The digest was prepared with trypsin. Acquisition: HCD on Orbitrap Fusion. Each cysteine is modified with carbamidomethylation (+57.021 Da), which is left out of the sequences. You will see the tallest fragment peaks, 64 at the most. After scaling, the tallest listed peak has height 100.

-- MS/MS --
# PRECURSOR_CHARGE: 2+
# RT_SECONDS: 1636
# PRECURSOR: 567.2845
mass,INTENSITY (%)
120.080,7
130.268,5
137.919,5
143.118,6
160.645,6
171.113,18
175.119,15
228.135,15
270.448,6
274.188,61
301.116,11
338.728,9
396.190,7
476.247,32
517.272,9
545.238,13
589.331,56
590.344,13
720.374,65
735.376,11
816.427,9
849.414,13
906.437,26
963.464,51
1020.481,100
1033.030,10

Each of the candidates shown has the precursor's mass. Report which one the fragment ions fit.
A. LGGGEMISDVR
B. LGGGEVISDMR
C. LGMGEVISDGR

Choice A, LGGGEMISDVR.

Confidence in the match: 0.99
Ions assigned: 1020.481 (y10) | 720.374 (y6) | 274.188 (y2) | 589.331 (y5) | 963.464 (y9) | 476.247 (y4) | 906.437 (y8) | 171.113 (b2) | 228.135 (b3) | 175.119 (y1) | 545.238 (b6) | 849.414 (y7) | 301.116 (internal GGGE) | 396.190 (b5-H2O) | 143.118 (a2)